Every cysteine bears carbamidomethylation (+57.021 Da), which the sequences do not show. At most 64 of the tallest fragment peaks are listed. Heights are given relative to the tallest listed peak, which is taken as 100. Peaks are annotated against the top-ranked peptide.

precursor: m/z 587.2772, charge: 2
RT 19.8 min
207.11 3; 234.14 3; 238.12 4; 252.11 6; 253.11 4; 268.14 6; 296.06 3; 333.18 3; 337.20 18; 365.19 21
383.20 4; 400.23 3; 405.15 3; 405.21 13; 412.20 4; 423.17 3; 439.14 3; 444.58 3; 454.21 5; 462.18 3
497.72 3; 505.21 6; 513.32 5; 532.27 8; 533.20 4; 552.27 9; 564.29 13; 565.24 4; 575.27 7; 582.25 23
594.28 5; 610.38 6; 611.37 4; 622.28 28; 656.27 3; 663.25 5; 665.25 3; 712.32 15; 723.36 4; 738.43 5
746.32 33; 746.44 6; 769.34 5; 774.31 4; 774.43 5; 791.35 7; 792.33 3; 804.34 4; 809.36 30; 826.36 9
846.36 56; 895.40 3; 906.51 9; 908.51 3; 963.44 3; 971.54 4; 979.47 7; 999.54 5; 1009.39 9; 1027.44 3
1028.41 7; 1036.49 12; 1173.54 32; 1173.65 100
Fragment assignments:
405.21,y4
552.27,y5 +F
712.32,y6 +C
809.36,y7 +P
979.47,y9 +GL
1036.49,y10 +G
252.11,b3 +HGG
365.19,b4 +L
622.28,b6 +PC
769.34,b7 +F
826.36,b8 +G
1027.44,b10 +SN
791.35,y7-H2O
792.33,y7-NH3
895.40,b9-H2O
337.20,a4
594.28,a6
1173.54,p
405.15,internal PCF
462.18,internal PCFG
663.25,internal PCFGSN
Proposed sequence: HGGLPCFGSNK
Confidence in the match: near certain
Mods: only the fixed ones
Chemical formula: C50H76N16O15S
Precursor error: +0.1 ppm
Explained intensity: 38%
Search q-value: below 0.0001
Neutral mass: 1172.540 Da
Order not fixed by the main ion series: S9-N10

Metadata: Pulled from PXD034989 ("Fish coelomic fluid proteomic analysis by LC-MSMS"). The digesting enzyme was trypsin. Acquisition was done on timsTOF Pro.